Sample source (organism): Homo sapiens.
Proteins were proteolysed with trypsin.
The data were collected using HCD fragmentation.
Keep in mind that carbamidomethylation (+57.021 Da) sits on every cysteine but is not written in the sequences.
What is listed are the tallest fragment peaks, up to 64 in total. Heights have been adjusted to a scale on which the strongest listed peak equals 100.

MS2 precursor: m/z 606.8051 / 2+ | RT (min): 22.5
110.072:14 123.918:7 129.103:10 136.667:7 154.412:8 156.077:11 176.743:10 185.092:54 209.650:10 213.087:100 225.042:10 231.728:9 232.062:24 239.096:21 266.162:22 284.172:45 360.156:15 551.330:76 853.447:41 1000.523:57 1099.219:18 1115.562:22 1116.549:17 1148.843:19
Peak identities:
213.087	b_2
551.330	y_5
1000.523	y_9
185.092	a_2
284.172	y_2
853.447	y_8
266.162	y_2-H2O
360.156	b_3
110.072	Imm-H
129.103	y_1-H2O
Suggested sequence: PDFSSQPAVHK [very strong, 99%]
Calculated monoisotopic mass: 1211.5935 Da
Mass error: +1.8 ppm
Matched intensity: 69%
Bond coverage: 4 of 10